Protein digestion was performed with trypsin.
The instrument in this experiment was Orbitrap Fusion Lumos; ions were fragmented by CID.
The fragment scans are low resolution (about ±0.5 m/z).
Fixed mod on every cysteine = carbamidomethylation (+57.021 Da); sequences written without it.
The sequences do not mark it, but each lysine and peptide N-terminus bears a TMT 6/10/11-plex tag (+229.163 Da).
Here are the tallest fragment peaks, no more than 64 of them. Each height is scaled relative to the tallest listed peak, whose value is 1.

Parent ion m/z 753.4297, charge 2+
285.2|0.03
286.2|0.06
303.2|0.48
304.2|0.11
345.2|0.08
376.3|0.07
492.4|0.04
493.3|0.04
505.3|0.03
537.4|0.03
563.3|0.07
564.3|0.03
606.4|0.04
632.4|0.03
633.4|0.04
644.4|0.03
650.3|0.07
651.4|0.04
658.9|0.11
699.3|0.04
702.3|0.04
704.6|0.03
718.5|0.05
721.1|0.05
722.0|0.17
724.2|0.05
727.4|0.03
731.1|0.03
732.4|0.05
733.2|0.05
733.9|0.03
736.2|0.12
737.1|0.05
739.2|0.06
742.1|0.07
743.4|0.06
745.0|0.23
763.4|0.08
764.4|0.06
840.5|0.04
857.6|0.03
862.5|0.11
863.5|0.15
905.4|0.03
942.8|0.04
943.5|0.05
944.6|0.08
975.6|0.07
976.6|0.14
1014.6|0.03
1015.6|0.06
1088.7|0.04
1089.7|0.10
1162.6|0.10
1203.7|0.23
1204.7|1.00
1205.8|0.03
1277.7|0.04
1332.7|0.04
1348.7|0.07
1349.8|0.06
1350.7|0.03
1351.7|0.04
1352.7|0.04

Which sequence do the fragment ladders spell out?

The neutral mass of the precursor (m/z 753.4297, 2+) is 1504.845 Da.

y series | from C-terminus | start H2O + H+ (19.018):
y2 303.2: +284.2 = possibly F + H, or H + M(+15.99), or Q + R
y? 644.4: +341.2 = a gap, not read here
y? 743.4: +99.0 = V
y? 943.5: +200.1 = possibly A + E, or L/I + S, or T + V
y? 1014.6: +71.1 = A
Going from the last y ion to the whole peptide (MH+): 491.3 = possibly D + F, or D + M(+15.99), or M + M, or V + Y, after taking off the terminal +229.16

From a start of one proton (1.007), the b ions read from the N-terminal end:
b1 345.2: +344.2 = D with the terminal +229.16
b2 492.4: +147.2 = F
b3 563.3: +70.9 = A
b4 650.3: +87.0 = S
b5 763.4: +113.1 = L/I
b6 862.5: +99.1 = V
b7 975.6: +113.1 = L/I
b8 1088.7: +113.1 = L/I
b9 1203.7: +115.0 = D
Last b ion to whole peptide (MH+, less water): 284.1 = possibly F + H, or H + M(+15.99), or Q + R

Result: DFASLVLLD<284.2>, incomplete where a mass is shown. Read L as L or I.

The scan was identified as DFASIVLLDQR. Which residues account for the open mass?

QR accounts for the 284.2 gap (calc. 284.160).
The whole peptide comes to 1504.845 Da, against 1504.845 measured.

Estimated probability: 0.99
Ion assignments: 285.2 -> y2-H2O+, 286.2 -> y2-NH3+, 303.2 -> y2+, 345.2 -> b1+, 492.4 -> b2+, 563.3 -> b3+, 564.3 -> b3+ M+1, 632.4 -> b4-H2O+, 644.4 -> y5+, 650.3 -> b4+, 651.4 -> b4+ M+1, 743.4 -> y6+, 763.4 -> b5+, 862.5 -> b6+, 943.5 -> y8+, 975.6 -> b7+, 1014.6 -> y9+, 1088.7 -> b8+, 1203.7 -> b9+